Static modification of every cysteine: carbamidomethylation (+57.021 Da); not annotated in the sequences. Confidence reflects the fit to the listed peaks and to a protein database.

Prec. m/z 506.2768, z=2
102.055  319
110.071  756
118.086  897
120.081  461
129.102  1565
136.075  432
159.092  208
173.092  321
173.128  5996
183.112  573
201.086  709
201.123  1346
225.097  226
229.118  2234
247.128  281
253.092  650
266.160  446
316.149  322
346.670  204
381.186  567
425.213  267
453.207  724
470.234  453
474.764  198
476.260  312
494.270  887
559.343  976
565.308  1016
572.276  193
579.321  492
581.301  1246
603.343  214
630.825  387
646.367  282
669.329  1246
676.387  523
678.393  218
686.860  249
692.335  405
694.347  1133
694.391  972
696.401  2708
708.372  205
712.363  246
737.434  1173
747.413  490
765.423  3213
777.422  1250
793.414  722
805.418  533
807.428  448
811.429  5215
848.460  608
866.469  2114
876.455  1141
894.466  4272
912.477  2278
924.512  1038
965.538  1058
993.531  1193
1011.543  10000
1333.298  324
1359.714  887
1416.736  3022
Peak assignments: 118.086 = y1 +V; 247.128 = y2 +E; 559.343 = y5 +KLA; 696.401 = y6 +H; 811.429 = y7 +D; 924.512 = y8 +L; 201.123 = b2 +SL; 316.149 = b3 +D; 453.207 = b4 +H; 581.301 = b5 +K; 694.391 = b6 +L; 765.423 = b7 +A; 894.466 = b8 +E; 229.118 = y2-H2O; 678.393 = y6-H2O; 793.414 = y7-H2O; 183.112 = b2-H2O; 747.413 = b7-H2O; 876.455 = b8-H2O; 173.128 = a2; 425.213 = a4; 866.469 = a8; 1011.543 = precursor; 173.092 = AE-CO internal; 201.086 = AE internal; 225.097 = DH-CO internal; 253.092 = DH internal; 266.160 = HK internal; 381.186 = DHK internal; 494.270 = LDHK internal; 102.055 = Imm-E; 110.071 = Imm-H
First choice: SLDHKLAEV (near certain, 99%)
Chemical formula: C44H74N12O15
Calculated mass: 1010.5397 Da
Precursor mass error: -0.6 ppm
Explained intensity: 69%
Protein match: Formin-binding protein 1 (FNBP1, Q96RU3)
Position in protein: 453-461
Neutral mass: 1010.539 Da
Residues whose order the peaks leave open: none

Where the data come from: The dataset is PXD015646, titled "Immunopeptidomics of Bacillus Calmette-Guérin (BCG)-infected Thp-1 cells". Experimental condition: organism: Homo sapiens infected with Mycobacterium bovis BCG; strain: THP-1; material: macrophage-like cells (PMA-differentiated); treatment: infection with BCG-GFP; extract: HLA class I-bound peptides (W6/32 immunoprecipitation); fraction: pooled even HPLC fractions. The peptides under study were measured in the absence of a protease digestion step. The instrument was Orbitrap Fusion Lumos.